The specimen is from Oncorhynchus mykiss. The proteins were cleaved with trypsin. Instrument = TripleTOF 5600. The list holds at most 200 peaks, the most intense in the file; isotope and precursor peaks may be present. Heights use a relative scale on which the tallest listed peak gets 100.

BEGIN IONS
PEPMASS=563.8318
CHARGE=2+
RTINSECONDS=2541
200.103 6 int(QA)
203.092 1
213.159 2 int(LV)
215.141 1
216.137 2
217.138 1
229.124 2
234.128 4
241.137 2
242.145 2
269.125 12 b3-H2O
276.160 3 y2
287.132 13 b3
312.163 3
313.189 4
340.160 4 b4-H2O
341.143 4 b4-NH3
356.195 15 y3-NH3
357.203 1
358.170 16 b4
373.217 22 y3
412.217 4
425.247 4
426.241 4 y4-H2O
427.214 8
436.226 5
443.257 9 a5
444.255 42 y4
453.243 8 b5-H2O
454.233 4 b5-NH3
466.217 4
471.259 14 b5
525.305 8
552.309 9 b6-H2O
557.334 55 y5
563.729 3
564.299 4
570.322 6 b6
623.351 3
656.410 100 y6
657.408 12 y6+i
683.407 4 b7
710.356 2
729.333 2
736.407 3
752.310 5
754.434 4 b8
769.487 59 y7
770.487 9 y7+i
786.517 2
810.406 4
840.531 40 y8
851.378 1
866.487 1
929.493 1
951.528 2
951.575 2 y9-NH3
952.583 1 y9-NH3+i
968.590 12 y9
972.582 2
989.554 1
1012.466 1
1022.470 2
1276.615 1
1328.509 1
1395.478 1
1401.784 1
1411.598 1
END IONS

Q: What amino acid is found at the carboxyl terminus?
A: R, that is, arginine.

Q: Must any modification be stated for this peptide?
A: Modifications to report: none.

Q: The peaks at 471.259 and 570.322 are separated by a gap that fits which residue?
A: The gap is 99.063, which matches valine (V), residue mass 99.068.

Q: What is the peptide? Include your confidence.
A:
#1 GTQALVLAPTR (99%)